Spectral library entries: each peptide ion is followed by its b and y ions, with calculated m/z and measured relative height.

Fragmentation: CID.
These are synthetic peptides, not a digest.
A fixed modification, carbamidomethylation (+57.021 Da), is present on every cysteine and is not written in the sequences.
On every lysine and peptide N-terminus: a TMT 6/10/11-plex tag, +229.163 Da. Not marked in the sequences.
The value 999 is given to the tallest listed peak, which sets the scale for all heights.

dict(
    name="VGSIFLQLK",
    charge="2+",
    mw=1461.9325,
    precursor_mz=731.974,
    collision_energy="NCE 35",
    data=[(329.239,350,"b1"),(376.276,729,"y1"),(386.260,190,"b2"),(473.292,509,"b3"),(489.360,739,"y2"),(586.376,799,"b4"),(617.418,599,"y3"),(733.445,40,"b5"),(846.529,559,"b6"),(877.571,859,"y5"),(974.587,619,"b7"),(990.655,240,"y6"),(1077.687,170,"y7"),(1087.671,480,"b8"),(1134.708,999,"y8")]
)

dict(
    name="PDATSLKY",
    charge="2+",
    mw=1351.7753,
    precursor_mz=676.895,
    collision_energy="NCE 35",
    data=[(370.231,30,"y4^2+"),(442.250,999,"b2"),(513.287,130,"b3"),(539.339,170,"y2"),(586.358,799,"b7^2+"),(614.335,110,"b4"),(652.423,90,"y3"),(701.367,80,"b5"),(739.455,170,"y4"),(814.451,80,"b6"),(840.503,200,"y5"),(911.540,929,"y6"),(1026.567,50,"y7")]
)

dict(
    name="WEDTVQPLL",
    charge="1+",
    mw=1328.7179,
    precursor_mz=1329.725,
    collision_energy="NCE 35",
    data=[(416.250,20,"b1"),(545.292,50,"b2"),(660.319,270,"b3"),(761.367,150,"b4"),(860.435,320,"b5"),(988.494,999,"b6"),(1085.547,40,"b7"),(1198.631,220,"b8")]
)

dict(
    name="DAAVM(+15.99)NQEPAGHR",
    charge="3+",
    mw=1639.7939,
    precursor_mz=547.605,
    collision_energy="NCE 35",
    data=[(175.119,20,"y1"),(269.148,120,"y5^2+"),(312.178,10,"y2"),(345.197,10,"b1"),(369.199,70,"y3"),(416.234,30,"b2"),(440.236,60,"y4"),(454.720,70,"y8^2+"),(487.271,210,"b3"),(528.238,120,"y9^2+"),(537.289,999,"y5"),(577.772,10,"y10^2+"),(586.340,669,"b4"),(648.809,30,"y12^2+"),(666.332,320,"y6"),(733.375,400,"b5"),(794.390,60,"y7"),(847.418,60,"b6"),(908.433,70,"y8"),(975.477,20,"b7"),(1104.519,60,"b8")]
)

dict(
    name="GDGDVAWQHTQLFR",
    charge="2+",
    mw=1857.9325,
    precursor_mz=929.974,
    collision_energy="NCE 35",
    data=[(402.219,357,"b2"),(435.271,36,"y3"),(459.240,54,"b3"),(563.330,54,"y4"),(574.267,928,"b4"),(593.809,36,"y9^2+"),(598.288,36,"b9^2+"),(648.812,54,"b10^2+"),(664.378,143,"y5"),(673.335,178,"b5"),(700.857,89,"y11^2+"),(712.841,107,"b11^2+"),(729.368,71,"y12^2+"),(744.373,303,"b6"),(769.383,107,"b12^2+"),(786.881,54,"y13^2+"),(801.437,250,"y6"),(842.918,107,"b13^2+"),(1058.510,553,"b8"),(1115.574,268,"y8"),(1186.612,339,"y9"),(1195.569,125,"b9"),(1285.680,999,"y10"),(1296.617,54,"b10"),(1400.707,54,"y11"),(1424.676,71,"b11"),(1457.728,589,"y12"),(1537.760,54,"b12"),(1572.755,36,"y13"),(1684.828,143,"b13")]
)

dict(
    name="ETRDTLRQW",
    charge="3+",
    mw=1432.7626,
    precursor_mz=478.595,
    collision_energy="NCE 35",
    data=[(205.097,10,"y1"),(308.684,40,"b3^2+"),(359.213,230,"b1"),(366.198,140,"b4^2+"),(416.722,999,"b5^2+"),(460.260,20,"b2"),(489.257,20,"y3"),(538.286,350,"y8^2+"),(551.314,80,"b7^2+"),(602.341,30,"y4"),(615.344,20,"b8^2+"),(703.389,70,"y5"),(818.416,30,"y6")]
)